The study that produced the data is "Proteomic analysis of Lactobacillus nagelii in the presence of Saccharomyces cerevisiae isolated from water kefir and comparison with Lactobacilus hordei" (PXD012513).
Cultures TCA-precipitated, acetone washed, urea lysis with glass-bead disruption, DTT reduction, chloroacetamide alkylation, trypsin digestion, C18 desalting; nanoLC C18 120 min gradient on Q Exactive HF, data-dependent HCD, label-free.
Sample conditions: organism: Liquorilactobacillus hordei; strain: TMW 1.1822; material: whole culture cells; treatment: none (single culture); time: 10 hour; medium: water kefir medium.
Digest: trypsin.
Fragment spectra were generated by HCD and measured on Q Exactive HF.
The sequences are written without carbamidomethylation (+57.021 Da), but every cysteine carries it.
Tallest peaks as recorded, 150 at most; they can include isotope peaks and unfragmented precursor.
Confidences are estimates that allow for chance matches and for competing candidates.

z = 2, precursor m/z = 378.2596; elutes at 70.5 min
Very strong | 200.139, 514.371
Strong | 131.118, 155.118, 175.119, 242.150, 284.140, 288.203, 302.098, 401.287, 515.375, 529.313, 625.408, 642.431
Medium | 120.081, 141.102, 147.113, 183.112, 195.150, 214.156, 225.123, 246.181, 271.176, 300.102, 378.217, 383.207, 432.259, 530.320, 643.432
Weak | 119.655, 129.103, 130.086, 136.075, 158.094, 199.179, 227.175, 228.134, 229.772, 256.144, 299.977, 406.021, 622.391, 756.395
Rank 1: GLAIIIR (confidence 0.45); or GIAILLR (confidence 0.45)
These differ only by I and L, which have the same mass.
Fragment ions (top candidate): y1 = 175.119, y2 = 288.203, y3 = 401.287, y4 = 514.371, b3 = 242.150, y1-NH3 = 158.094, y2-NH3 = 271.176, a3 = 214.156, y4 iso1 = 515.375